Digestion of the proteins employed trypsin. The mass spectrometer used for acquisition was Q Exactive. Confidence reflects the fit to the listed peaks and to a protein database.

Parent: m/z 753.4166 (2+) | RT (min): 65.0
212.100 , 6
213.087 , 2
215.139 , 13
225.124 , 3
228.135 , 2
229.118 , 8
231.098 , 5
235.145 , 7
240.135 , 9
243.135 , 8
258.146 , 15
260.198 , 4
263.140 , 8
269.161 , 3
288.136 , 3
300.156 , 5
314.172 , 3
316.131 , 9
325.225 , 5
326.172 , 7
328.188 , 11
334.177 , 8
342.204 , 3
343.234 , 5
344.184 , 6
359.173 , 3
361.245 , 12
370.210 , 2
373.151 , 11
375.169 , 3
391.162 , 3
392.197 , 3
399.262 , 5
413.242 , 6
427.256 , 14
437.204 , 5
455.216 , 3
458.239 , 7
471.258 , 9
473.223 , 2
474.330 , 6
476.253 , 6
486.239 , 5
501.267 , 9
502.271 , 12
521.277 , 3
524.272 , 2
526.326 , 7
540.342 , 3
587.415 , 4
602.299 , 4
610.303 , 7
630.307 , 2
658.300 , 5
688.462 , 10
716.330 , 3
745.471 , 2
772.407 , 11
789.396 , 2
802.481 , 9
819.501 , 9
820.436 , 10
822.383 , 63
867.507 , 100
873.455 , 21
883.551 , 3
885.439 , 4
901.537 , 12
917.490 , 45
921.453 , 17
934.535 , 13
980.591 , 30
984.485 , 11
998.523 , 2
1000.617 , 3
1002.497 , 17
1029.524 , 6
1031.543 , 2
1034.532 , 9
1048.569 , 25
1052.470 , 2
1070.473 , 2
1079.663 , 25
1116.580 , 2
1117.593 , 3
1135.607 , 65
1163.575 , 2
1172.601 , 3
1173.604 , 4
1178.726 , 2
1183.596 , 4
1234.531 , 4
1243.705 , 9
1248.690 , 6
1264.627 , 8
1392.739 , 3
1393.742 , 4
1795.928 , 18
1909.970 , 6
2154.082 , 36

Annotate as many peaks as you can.
1135.61 y10
1048.57 y9
258.15 b3
934.54 y8
361.25 y3
688.46 y6
802.48 y7-NH3
240.14 b3-H2O
819.50 y7
474.33 y4
1248.69 y11
343.23 y3-H2O
260.20 y2
587.42 y5
1393.74 y13 isotope
1392.74 y13
1117.59 y10-H2O
1031.54 y9-NH3

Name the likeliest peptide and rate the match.
LGSLSNDMTLLTLK (99%)
Likely also present: LDVVVIPTNLPVAR, charge 2, m/z 753.46; its peaks: b2 229.12, b3 328.19, b4 427.26, b5 526.33, y8 867.51, y9 980.59, y10 1079.66, y11 1178.73